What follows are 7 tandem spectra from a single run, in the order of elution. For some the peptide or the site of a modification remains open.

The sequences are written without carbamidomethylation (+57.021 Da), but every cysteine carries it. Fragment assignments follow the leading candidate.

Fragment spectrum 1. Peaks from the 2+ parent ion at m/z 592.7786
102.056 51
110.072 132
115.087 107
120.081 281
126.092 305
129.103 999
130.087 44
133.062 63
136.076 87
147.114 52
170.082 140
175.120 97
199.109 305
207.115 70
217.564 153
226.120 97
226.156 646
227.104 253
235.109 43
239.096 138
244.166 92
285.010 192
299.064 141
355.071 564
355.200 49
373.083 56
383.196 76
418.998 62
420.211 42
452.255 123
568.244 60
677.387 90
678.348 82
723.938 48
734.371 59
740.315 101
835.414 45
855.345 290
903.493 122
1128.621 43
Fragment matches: 120.081: imm(F) | 129.103: y1-H2O | 130.087: y1-NH3 | 147.114: y1 | 207.115: a2 | 235.109: b2 | 420.211: y4 | 734.371: y7 | 835.414: y8
Sequences that fit:
- FSDTSVQSDAK, probability 90%
Elemental formula: C49H77N13O21
Error: +5.9 ppm
Protein's organism: Zea mays

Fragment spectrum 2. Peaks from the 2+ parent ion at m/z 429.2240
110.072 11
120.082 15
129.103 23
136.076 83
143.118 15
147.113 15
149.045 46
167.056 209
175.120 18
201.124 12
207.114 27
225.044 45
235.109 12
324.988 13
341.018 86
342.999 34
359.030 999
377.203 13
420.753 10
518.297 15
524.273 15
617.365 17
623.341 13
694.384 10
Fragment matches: 120.082: imm(F) | 129.103: y1-H2O | 136.076: imm(Y) | 147.113: y1 | 207.114: a2 | 235.109: b2 | 377.203: y3 | 524.273: y4 | 623.341: y5 | 694.384: y6
Sequences that fit:
- YAVFTEK, probability 90%
Elemental formula: C41H60N8O12
Error: +0.4 ppm

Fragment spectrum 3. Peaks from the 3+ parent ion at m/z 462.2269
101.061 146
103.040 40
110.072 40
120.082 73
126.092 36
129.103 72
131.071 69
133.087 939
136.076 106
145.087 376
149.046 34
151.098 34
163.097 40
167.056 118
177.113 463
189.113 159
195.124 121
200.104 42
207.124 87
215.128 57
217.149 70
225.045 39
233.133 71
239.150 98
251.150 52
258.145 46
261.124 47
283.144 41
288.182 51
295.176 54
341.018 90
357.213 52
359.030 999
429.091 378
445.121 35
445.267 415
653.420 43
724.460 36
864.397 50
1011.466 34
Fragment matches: 120.082: imm(F) | 129.103: y1-H2O | 136.076: imm(Y) | 258.145: y2-H2O | 864.397: y7 | 1011.466: y8
Sequences that fit:
- LPYFTDDEKEK, probability 60%

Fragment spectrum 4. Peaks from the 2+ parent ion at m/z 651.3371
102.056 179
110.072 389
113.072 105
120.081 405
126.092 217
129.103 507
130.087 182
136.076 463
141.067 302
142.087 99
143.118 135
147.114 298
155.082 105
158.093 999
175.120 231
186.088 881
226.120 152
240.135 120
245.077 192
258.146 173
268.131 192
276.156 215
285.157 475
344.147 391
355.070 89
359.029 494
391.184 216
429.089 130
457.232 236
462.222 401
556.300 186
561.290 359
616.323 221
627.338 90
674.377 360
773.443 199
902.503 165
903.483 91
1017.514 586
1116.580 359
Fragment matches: 102.056: imm(E) | 129.103: y1-H2O | 130.087: y1-NH3 | 147.114: y1 | 158.093: a2 | 186.088: b2 | 245.077: int. DE | 258.146: y2-H2O | 268.131: b3-NH3 | 276.156: y2 | 285.157: b3 | 344.147: int. VDE | 391.184: y3 | 457.232: int. DEVL | 462.222: y4 | 561.290: y5 | 674.377: y6 | 773.443: y7 | 1017.514: y9 | 1116.580: y10
Sequences that fit:
- NAVDEVLVADEK, probability 99%
Elemental formula: C55H92N14O22
Error: +6.6 ppm
Protein's organism: Zea mays

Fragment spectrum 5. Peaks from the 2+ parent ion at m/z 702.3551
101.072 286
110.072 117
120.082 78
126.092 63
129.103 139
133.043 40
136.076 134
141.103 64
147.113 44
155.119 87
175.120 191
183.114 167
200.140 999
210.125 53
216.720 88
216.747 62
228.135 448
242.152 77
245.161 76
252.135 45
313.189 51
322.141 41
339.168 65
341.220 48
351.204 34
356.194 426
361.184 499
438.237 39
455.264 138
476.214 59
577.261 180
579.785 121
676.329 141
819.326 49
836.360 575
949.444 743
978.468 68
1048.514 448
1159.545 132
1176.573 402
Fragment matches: 101.072: imm(Q) | 133.043: imm(C(cam)) | 175.120: y1 | 200.140: a2 | 210.125: b2-H2O | 228.135: b2 | 242.152: int. IQ | 339.168: b3-NH3 | 341.220: int. IQV | 356.194: b3 | 361.184: y3 | 438.237: b4-NH3 | 455.264: b4 | 476.214: y4 | 577.261: y5 | 579.785: y10-H2O++ | 676.329: y6 | 836.360: y7 | 949.444: y8 | 1048.514: y9 | 1159.545: y10-NH3 | 1176.573: y10
Sequences that fit:
- NIQVICVTDGER, probability 99%
Elemental formula: C57H98N18O21S
Error: +5.8 ppm

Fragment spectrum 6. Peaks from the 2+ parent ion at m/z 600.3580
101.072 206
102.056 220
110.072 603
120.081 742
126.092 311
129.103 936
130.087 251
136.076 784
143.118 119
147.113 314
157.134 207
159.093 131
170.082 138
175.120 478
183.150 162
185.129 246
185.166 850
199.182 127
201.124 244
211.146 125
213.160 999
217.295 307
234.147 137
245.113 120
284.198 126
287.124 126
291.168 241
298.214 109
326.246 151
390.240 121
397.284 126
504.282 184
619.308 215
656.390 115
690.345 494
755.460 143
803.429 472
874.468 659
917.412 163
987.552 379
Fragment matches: 129.103: y1-H2O | 130.087: y1-NH3 | 147.113: y1 | 157.134: int. IA-CO | 185.129: int. IA | 185.166: a2 | 213.160: b2 | 234.147: y2 | 291.168: y3 | 298.214: int. LIA | 326.246: b3 | 390.240: y4 | 397.284: b4 | 504.282: y5 | 619.308: y6 | 690.345: y7 | 803.429: y8 | 874.468: y9 | 987.552: y10
Sequences that fit:
- VLIALADNVGSK, probability 99%
Elemental formula: C53H94N14O17
Error: +7.8 ppm

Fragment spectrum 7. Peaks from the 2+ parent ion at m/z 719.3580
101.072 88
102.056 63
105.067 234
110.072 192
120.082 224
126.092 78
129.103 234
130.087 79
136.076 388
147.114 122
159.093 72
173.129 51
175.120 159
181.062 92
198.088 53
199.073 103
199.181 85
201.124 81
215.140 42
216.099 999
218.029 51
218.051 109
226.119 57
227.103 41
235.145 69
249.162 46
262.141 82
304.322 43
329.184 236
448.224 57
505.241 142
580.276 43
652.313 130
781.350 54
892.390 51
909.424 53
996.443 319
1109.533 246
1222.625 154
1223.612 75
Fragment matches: 101.072: imm(Q) | 102.056: imm(E) | 120.082: imm(F) | 129.103: y1-H2O | 130.087: y1-NH3 | 147.114: y1 | 159.093: imm(W) | 173.129: int. LS-CO | 198.088: b2-H2O | 199.073: b2-NH3 | 201.124: int. LS | 216.099: b2 | 262.141: y2 | 329.184: b3 | 448.224: y3 | 505.241: y4 | 652.313: y5 | 781.350: y6 | 892.390: y7-NH3 | 909.424: y7 | 996.443: y8 | 1109.533: y9 | 1222.625: y10 | 1223.612: y10 M+1
Sequences that fit:
- SQILSQEFGWDK, probability 99%
Elemental formula: C65H96N16O21
Error: +5.5 ppm

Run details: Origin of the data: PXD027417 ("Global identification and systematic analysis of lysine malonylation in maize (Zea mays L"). organism=Zea mays. Sample details: strain: Qingnong-11; material: young leaves; time: four-leaf stage; setting: greenhouse, 25 °C; extract: anti-malonyllysine antibody enrichment of tryptic peptides. enzyme=trypsin. How were the spectra acquired? On Q Exactive Plus, using HCD.